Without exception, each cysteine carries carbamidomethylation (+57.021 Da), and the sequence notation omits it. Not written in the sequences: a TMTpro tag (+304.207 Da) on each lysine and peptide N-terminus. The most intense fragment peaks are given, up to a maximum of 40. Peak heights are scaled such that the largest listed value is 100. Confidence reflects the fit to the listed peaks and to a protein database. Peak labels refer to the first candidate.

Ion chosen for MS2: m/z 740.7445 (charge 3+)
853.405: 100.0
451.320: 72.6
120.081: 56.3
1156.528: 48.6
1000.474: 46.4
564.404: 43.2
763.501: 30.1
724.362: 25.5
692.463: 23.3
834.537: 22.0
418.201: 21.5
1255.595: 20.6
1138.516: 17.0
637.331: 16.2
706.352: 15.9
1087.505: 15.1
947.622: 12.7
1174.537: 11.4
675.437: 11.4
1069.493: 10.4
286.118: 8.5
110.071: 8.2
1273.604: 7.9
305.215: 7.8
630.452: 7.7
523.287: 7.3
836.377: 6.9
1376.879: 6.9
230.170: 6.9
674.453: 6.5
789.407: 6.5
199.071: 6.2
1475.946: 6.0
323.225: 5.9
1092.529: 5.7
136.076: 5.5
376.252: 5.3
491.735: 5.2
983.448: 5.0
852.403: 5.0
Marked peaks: 120.081: immonium F; 305.215: cleaved tag; 376.252: b1; 451.320: y1; 523.287: b2; 564.404: y2; 637.331: b3; 674.453: y3-H2O; 675.437: y3-NH3; 692.463: y3; 706.352: b4-H2O; 724.362: b4; 763.501: y4; 789.407: b5-CH4SO; 834.537: y5; 836.377: b5-NH3; 853.405: b5; 947.622: y6; 983.448: b6-NH3; 1000.474: b6; 1069.493: b7-H2O; 1087.505: b7; 1156.528: b8-H2O; 1174.537: b8; 1255.595: b9-H2O; 1273.604: b9
Candidate: AM[+15.9949]NSEFSSVLAAQLK, almost certain, 99%
PTMs: oxidation on M2 | Formula: C85[13C]14H164N20[15N]4O30S | Precursor error: -0.0 ppm | Explained intensity: 85% | Cleavages seen: 14 of 14 | Precursor neutral mass: 2219.212 Da | Specificity: one end was not made by the enzyme

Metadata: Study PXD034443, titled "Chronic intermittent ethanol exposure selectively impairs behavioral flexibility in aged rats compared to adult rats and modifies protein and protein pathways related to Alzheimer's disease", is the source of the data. Sampled organism(s): Rattus norvegicus. Experimental condition: material: hippocampus; time: aged (70 weeks old at start); tmt mix: ethanol gavage and water gavage rats; fraction: 8. Proteolytic enzyme: trypsin. What were the spectra measured on? Q Exactive HF.